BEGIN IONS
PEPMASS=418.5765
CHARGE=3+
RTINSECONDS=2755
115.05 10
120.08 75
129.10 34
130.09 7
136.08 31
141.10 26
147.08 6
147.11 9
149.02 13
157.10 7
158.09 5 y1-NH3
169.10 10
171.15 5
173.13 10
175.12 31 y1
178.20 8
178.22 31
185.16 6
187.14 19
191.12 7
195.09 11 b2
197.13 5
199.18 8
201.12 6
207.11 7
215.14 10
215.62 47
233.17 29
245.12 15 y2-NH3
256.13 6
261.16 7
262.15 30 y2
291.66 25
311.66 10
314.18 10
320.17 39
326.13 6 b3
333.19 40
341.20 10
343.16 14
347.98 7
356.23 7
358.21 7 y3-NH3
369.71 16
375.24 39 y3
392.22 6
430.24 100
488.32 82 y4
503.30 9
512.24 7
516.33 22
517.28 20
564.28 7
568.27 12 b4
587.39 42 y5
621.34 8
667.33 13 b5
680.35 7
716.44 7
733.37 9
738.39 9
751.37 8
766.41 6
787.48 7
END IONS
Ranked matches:
* HGMK[GG]VVLISR	0.99
Modified residues: a diglycine remnant of ubiquitin on K4
Monoisotopic mass: 1252.7074 Da
Precursor error: +0.2 ppm
Cleavages seen: 8 of 9
Organism: Homo sapiens
Residues the ladder does not order: H1-G2

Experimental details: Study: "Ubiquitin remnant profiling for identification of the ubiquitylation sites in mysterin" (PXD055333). The sample under study is from Homo sapiens. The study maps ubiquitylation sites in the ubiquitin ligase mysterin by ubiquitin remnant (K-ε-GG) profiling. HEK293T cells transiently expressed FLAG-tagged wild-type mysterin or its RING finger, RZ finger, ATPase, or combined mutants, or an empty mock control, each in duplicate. Digestion: trypsin. The instrument was Orbitrap Fusion Lumos, and the fragmentation method was HCD.